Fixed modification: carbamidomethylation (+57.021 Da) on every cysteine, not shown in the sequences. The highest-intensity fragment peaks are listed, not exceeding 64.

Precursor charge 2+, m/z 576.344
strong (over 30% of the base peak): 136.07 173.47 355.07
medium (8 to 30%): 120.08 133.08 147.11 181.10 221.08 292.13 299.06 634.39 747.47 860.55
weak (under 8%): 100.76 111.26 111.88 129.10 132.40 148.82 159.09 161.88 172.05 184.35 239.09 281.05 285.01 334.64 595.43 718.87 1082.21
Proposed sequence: YQLLNLFLK, probability 99%
Modified residues: none
Calculated monoisotopic mass: 1150.6750 Da
Share of listed intensity explained: 31%
Residues the ladder does not order: Y1-Q2, N5-L8
Interpreted peaks: imm. F at 120.08, y1-H2O at 129.10, imm. Y at 136.07, y1 at 147.11, b2 at 292.13, y5 at 634.39, y6 at 747.47, y7 at 860.55

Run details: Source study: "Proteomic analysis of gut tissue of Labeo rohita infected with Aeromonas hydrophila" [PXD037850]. The analysed material came from Labeo rohita. Experimental condition: material: intestine tissue; treatment: vehicle (PBS injection); time: 48 hours post infection. The peptides come from proteins digested with trypsin. Setup: Orbitrap Fusion, HCD.